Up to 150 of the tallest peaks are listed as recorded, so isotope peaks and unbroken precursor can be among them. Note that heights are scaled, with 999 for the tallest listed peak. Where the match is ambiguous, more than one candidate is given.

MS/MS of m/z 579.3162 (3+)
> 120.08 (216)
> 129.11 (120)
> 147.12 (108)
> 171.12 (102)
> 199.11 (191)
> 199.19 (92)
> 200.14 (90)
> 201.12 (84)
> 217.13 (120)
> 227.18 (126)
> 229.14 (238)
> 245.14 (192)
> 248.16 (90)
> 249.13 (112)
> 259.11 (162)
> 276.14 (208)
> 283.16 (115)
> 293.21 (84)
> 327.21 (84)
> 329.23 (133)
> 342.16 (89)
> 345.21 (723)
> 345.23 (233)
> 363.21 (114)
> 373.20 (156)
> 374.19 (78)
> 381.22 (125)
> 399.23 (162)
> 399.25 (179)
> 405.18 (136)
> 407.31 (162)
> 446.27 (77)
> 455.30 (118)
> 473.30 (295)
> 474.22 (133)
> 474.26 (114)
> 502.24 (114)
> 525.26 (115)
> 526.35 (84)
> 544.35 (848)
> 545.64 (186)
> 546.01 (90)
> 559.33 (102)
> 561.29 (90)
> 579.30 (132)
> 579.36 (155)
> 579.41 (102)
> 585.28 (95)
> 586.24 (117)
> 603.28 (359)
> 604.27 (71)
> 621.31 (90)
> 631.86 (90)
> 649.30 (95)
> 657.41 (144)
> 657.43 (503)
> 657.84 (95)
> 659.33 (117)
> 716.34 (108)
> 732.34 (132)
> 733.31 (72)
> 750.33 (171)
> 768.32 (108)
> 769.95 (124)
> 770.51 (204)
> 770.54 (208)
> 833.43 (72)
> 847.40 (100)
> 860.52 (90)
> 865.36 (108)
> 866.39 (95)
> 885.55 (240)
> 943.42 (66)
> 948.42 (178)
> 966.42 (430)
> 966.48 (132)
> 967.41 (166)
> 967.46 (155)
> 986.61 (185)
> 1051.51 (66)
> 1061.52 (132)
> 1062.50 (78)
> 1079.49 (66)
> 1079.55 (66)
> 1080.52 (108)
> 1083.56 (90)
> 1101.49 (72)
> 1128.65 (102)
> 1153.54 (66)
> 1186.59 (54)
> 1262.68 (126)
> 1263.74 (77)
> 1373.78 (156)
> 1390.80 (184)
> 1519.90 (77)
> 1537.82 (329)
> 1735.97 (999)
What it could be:
#1 TPFQEFTDLLAKPTK - very high
PTMs: none
Molecular formula: C81H126N18O24
Bond coverage: 13 of 14
Fragment matches:
199.11 b2
200.14 internal-AK
227.18 internal-LL
248.16 y2
327.21 y3-H2O
345.21 y3
405.18 internal-FQE
455.30 y4-H2O
473.30 y4
474.22 b4
526.35 y5-H2O
544.35 y5
545.64 y14+++
585.28 b5-H2O
586.24 b5-NH3
603.28 b5
631.86 y11++
649.30 internal-PFQEF
657.43 y6
732.34 b6-H2O
733.31 b6-NH3
750.33 b6
770.51 y7
885.55 y8
948.42 b8-H2O
966.42 b8
986.61 y9
1051.51 a9
1061.52 b9-H2O
1062.50 b9-NH3
1079.49 b9
1262.68 y11
1373.78 y12-NH3
1390.80 y12
1537.82 y13

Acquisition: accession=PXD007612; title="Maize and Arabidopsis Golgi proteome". Organisms in this study: Arabidopsis thaliana and Zea mays. Sucrose-gradient flotation centrifugation of membranes, optional free-flow electrophoresis fractionation, acetone precipitation, overnight trypsin digestion; nanoLC on C18 ChromXP trap and analytical columns (120 min) coupled to a TripleTOF 5600 plus. Protease: trypsin. Source instrument: TripleTOF 5600.